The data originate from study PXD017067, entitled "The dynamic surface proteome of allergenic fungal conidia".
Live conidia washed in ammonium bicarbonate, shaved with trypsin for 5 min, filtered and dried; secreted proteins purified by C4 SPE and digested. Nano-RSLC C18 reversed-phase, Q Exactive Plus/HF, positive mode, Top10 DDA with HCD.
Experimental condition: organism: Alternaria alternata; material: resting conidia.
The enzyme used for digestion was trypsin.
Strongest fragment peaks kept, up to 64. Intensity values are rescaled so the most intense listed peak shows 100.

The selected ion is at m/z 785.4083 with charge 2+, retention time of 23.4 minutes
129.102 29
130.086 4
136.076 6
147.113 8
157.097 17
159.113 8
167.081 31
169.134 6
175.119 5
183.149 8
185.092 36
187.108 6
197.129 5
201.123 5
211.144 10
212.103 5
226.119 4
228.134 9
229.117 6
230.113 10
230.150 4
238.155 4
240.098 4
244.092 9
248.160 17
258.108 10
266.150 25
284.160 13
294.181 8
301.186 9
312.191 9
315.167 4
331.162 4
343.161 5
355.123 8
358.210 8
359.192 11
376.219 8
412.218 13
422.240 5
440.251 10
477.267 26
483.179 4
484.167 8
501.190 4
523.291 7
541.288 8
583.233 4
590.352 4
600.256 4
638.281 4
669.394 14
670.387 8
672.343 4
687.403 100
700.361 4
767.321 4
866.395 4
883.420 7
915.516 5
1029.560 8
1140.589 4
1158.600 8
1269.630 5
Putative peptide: PSVQENEVPLTQTK [0.99]
Mods: none
Elemental formula: C67H112N18O25
Monoisotopic mass: 1568.8046 Da
Mass error: -1.6 ppm
From protein: Cat eye syndrome critical region protein 5 (AA0117_g1702, A0A177D935)
Cleavage: one end was not made by the enzyme
Residues whose order the peaks leave open: P1-S2, E7-V8
Assigned peaks:
129.102 29 y1-H2O
130.086 4 y1-NH3
136.076 6 ?
147.113 8 y1
157.097 17 a2
159.113 8 int(SV-CO)
167.081 31 b2-H2O
169.134 6 int(VP-CO)
175.119 5 ?
183.149 8 int(PL-CO)
185.092 36 b2
187.108 6 int(SV)
197.129 5 int(VP)
201.123 5 int(EV-CO)
211.144 10 int(PL)
212.103 5 int(TQ-H2O)
226.119 4 ?
228.134 9 int(VQ)
229.117 6 int(EV)
230.113 10 int(TQ)
230.150 4 y2-H2O
238.155 4 ?
240.098 4 int(QE-H2O)
244.092 9 int(EN)
248.160 17 y2
258.108 10 int(QE)
266.150 25 b3-H2O
284.160 13 b3
294.181 8 int(PLT-H2O)
301.186 9 ?
312.191 9 int(PLT)
315.167 4 int(SVQ)
331.162 4 int(TQT)
343.161 5 int(NEV)
355.123 8 ?
358.210 8 y3-H2O
359.192 11 y3-NH3
376.219 8 y3
412.218 13 b4
422.240 5 ?
440.251 10 int(PLTQ)
477.267 26 y4
483.179 4 ?
484.167 8 ?
501.190 4 int(QENE)
523.291 7 ?
541.288 8 ?
583.233 4 ?
590.352 4 y5
600.256 4 ?
638.281 4 b6-NH3
669.394 14 y6-H2O
670.387 8 ?
672.343 4 ?
687.403 100 y6
700.361 4 ?
767.321 4 b7-NH3
866.395 4 b8-NH3
883.420 7 b8
915.516 5 y8
1029.560 8 y9
1140.589 4 y10-H2O
1158.600 8 y10
1269.630 5 y11-NH3